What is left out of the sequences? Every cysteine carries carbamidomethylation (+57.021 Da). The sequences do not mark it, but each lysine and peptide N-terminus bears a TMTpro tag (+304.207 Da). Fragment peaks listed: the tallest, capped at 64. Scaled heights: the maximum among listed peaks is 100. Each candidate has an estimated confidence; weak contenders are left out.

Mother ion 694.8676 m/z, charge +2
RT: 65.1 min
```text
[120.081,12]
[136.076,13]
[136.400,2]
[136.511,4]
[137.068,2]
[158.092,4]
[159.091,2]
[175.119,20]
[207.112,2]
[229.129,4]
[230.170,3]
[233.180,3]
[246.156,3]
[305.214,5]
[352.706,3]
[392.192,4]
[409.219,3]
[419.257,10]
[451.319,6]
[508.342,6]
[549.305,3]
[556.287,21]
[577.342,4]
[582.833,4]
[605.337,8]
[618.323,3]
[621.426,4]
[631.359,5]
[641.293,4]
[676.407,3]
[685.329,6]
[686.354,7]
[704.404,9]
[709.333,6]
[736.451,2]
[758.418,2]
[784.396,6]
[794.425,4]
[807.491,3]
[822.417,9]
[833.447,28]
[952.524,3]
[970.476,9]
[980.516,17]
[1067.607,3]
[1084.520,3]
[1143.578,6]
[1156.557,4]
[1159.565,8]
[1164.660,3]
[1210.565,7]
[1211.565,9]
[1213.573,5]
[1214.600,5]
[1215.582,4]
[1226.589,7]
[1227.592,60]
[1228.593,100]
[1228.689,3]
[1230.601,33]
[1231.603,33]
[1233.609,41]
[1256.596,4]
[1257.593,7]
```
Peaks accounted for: 833.447: b4; 556.287: y4; 175.119: y1; 980.516: b5; 136.076: immonium Y; 120.081: immonium F; 419.257: b1; 704.404: b3; 970.476: y7; 605.337: b2; 686.354: prec-NH3^2+; 1143.578: b6; 784.396: y6; 685.329: y5; 305.214: whole tag; 229.129: y2-NH3; 392.192: y3-NH3; 158.092: y1-NH3; 577.342: a2; 246.156: y2; 952.524: a5; 409.219: y3; 676.407: a3; 159.091: immonium W
Assignment: NWVEFYAR
Confidence in the match: very strong
Calculated mass: 1387.7209 Da; Error: -0.2 ppm; Bond coverage: 7 of 7; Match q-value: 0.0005; Protein: Ketosamine-3-kinase (Fn3krp, Q8K274); Position in protein: 163-170; Protein's organism: Mus musculus; Order taken from the database: none

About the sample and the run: The origin of the sample is Mus musculus. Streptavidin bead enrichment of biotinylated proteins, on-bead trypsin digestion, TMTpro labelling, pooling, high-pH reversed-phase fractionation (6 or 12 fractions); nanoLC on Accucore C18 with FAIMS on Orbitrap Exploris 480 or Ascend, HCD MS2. Experimental condition: extract: streptavidin-enriched biotinylated proteins; fraction: fraction 9. The proteins had been digested by trypsin. The method of fragmentation was HCD.